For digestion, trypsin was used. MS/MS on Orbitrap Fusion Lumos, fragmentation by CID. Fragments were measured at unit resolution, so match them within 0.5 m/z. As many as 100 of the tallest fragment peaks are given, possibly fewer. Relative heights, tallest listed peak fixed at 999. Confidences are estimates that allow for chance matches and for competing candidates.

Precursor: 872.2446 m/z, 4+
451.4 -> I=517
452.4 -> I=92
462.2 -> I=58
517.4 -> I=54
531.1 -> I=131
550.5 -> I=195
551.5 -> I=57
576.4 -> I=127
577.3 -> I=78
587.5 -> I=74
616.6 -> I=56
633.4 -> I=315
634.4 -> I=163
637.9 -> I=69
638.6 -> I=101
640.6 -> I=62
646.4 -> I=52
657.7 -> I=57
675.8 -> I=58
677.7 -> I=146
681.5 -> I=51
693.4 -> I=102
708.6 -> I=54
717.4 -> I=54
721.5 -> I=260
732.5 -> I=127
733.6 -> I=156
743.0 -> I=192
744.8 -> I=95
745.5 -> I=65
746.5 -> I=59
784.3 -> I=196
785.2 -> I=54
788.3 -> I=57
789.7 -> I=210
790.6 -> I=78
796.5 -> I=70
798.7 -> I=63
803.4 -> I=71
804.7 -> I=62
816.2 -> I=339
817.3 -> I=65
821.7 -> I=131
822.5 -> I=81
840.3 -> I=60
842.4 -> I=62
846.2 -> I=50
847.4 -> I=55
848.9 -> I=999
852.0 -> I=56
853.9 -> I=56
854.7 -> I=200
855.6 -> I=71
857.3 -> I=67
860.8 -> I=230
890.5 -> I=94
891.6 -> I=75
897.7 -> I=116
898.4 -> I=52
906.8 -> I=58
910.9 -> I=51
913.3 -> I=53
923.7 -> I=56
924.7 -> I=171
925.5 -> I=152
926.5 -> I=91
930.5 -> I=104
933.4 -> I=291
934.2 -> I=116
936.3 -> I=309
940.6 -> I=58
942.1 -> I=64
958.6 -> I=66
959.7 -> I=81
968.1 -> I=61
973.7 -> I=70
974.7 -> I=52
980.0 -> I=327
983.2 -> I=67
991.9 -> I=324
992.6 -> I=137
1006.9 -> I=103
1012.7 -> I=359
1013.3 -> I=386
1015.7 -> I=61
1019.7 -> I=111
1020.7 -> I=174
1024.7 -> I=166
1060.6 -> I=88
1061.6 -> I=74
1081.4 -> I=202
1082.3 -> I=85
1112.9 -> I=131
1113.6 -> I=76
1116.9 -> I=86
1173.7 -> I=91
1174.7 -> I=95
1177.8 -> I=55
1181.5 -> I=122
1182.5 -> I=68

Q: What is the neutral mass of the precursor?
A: 3484.949 Da = 4 × (m/z − 1.00728).

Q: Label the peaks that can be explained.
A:
* 451.4 = y1 +K[TMTpro]
* 550.5 = y2 +V
* 681.5 = y3 +M
* 796.5 = y4 +D
* 1024.7 = y6 +VE
* 576.4 = b5^2
* 733.6 = b8^2 +QAD
* 784.3 = b9^2 +T
* 924.7 = b12^2 +PAL
* 1081.4 = b15^2 +SLI
* 1116.9 = b16^2 +A
* 1181.5 = b17^2 +E
* 1020.7 = b4-H2O
* 452.4 = y1 M+1
* 551.5 = y2 M+1

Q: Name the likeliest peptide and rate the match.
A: [TMTpro]-K[TMTpro]AETIQADTPALSLIAETVEDMVK[TMTpro] (confidence 0.99)

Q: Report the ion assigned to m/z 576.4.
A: For m/z 576.4, the assignment is b5^2: the first 5 residues (KAETI), charge 2+.

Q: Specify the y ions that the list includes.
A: y1, y2, y3, y4 and y6.